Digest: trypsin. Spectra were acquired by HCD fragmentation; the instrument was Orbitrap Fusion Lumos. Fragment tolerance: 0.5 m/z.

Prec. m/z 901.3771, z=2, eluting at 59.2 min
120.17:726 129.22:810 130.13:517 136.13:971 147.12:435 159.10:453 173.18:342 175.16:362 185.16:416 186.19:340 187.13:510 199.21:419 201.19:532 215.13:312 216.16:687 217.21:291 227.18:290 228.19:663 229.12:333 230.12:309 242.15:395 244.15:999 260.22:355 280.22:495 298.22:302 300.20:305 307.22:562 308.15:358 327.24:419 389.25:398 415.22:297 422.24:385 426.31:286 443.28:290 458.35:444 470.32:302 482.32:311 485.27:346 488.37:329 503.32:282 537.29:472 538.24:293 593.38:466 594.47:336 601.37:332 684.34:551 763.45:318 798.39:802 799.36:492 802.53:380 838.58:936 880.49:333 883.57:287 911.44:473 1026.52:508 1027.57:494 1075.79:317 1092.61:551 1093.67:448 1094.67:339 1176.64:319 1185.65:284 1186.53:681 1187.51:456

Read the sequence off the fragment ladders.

Precursor m/z = 901.3771, charge = 2+, neutral mass = 1800.740 Da.

y series (read from the C-terminus; start 19.018, water plus a proton):
y1 147.12: +128.10 = K/Q
y2 307.22: +160.10 = C(+57.02)
y3 422.24: +115.02 = D
y4 537.29: +115.05 = D
y5 684.34: +147.05 = F
y6 798.39: +114.05 = N
y7 911.44: +113.05 = L/I
y8 1026.52: +115.08 = D
y9 1186.53: +160.01 = C(+57.02)
Step from the final y ion to the whole peptide (MH+): 615.22 = an unread stretch

b fragments, read from the N-terminus, starting with one proton (1.007):
b2 244.15: +243.14 = a gap that may be D + K/Q, or E + N, or G + W, or R + S (this step gives no order)
b? 503.32: +259.17 = a gap that may be C(+57.02) + V, or K/Q + M (this step gives no order)

Joining the ladders at b 503.32 and y 1186.53: 112.90 = L/I

What the steps support is [243.14][259.17]LC(cam)DLNFDDC(cam)(K/Q); they leave the rest open. Read L as L or I.

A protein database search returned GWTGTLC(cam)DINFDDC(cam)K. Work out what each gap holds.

- GW: calculated 243.101, observed 243.14
- TGT: calculated 259.117, observed 259.17
Its calculated mass is 1800.745 Da, and the precursor gives 1800.740.

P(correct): 99%
Matched peaks: 120.17: immonium F, 129.22: y1-H2O, 147.12: y1, 159.10: immonium W, 216.16: a2, 227.18: b2-NH3, 244.15: b2, 307.22: y2, 327.24: b3-H2O, 422.24: y3, 485.27: b5-H2O, 503.32: b5, 537.29: y4, 684.34: y5, 798.39: y6, 799.36: y6+i, 911.44: y7, 1026.52: y8, 1186.53: y9, 1187.51: y9+i